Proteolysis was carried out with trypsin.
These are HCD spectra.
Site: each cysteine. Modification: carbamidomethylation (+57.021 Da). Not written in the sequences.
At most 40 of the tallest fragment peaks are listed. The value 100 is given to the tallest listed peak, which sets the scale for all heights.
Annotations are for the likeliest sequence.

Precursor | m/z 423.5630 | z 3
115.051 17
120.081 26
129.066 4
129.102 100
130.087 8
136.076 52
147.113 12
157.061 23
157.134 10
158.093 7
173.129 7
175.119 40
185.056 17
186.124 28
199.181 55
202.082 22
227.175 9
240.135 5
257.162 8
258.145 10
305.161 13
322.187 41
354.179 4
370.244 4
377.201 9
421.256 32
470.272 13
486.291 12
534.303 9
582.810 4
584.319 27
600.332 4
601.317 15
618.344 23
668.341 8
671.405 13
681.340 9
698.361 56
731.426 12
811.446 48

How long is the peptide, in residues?
11 residues.

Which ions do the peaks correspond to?
120.081,imm. F
129.066,int. AG
136.076,imm. Y
158.093,y1-17
175.119,y1
185.056,b2-17
186.124,int. GK
202.082,b2
257.162,int. AGK
305.161,y2-17
322.187,y2
370.244,int. AGKI
421.256,y3
470.272,y7^2
534.303,y9^2
582.810,y10-17^2
584.319,y4
668.341,b7-17
681.340,y5-17
698.361,y5
811.446,y6

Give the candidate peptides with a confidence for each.
#1 SNAGKINYVFR	very high

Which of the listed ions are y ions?
y1, y2, y3, y4, y5, y6, y7 and y9.

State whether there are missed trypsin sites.
The peptide has 1, after K5.

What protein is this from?
UDP-glucose:glycoprotein glucosyltransferase 1 (UGGT1, Q9NYU2), residues 218 to 228.

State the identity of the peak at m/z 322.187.
The peak at m/z 322.187 comes from y2, that is, the last 2 residues (FR), charge 1+.